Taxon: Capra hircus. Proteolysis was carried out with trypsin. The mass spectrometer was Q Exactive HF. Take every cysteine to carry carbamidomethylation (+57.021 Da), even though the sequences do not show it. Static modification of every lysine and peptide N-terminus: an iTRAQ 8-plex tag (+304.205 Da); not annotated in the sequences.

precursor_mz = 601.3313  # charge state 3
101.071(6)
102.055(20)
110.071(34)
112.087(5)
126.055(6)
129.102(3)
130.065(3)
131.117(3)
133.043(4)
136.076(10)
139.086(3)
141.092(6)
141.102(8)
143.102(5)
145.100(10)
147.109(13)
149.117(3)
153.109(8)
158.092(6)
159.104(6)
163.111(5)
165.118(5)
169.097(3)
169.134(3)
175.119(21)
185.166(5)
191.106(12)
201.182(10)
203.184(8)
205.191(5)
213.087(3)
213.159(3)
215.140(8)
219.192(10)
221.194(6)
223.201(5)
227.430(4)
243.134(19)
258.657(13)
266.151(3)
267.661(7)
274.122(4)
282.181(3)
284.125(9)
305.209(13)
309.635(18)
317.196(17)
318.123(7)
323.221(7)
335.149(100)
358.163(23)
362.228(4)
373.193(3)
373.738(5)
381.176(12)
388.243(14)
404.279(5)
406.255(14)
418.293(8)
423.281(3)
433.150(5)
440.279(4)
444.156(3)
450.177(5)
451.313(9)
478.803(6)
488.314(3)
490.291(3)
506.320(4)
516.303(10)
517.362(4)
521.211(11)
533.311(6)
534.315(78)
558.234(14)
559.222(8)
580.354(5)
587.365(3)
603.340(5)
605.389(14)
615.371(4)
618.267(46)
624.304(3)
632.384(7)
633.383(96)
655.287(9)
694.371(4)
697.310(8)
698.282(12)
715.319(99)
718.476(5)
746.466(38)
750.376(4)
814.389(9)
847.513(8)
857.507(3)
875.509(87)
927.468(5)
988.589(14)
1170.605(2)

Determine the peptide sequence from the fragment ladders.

Precursor m/z 601.3313, charge 3+, neutral mass 1800.972 Da.

y series, read from the C-terminus, beginning at water plus a proton (19.018):
y1 175.119: +156.101 = R
y2 335.149: +160.030 = C(+57.02)
y3 450.177: +115.028 = D
y4 521.211: +71.034 = A
y5 618.267: +97.056 = P
y6 715.319: +97.052 = P
y7 814.389: +99.070 = V
y8 927.468: +113.079 = L/I
Delta (MH+ - last y): 874.51 = an unresolved gap

b ladder (N-terminus first), start = proton (1.007):
b1 406.255: +405.248 = T with the terminal +304.21
b2 534.315: +128.060 = Q
b3 633.383: +99.068 = V
b4 746.466: +113.083 = L/I
b5 875.509: +129.043 = E
b6 988.589: +113.080 = L/I

The matched peptide is TQVLELVPPADCR, calculated mass 1800.971 Da. Telling L from I takes more than these masses.

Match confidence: high, 99%
Assigned peaks: 175.12 = y1, 335.15 = y2, 450.18 = y3, 521.21 = y4, 618.27 = y5, 309.64 = y5²⁺, 715.32 = y6, 358.16 = y6²⁺, 814.39 = y7, 927.47 = y8, 406.26 = b1, 534.32 = b2, 633.38 = b3, 746.47 = b4, 875.51 = b5, 988.59 = b6, 158.09 = y1-NH3, 318.12 = y2-NH3, 433.15 = y3-NH3, 697.31 = y6-H2O, 698.28 = y6-NH3, 516.30 = b2-H2O, 615.37 = b3-H2O, 857.51 = b5-H2O, 506.32 = a2, 605.39 = a3, 718.48 = a4, 847.51 = a5, 141.10 = int(PA-CO), 169.10 = int(PA), 185.17 = int(VL-CO), 213.16 = int(VL), 215.14 = int(LE-CO), 243.13 = int(LE), 266.15 = int(PPA), 284.13 = int(PAD), 381.18 = int(PPAD), 444.16 = int(PADC), 101.07 = imm Q, 102.06 = imm E, 112.09 = imm R-NH3, 133.04 = imm C(cam), 305.21 = tag ion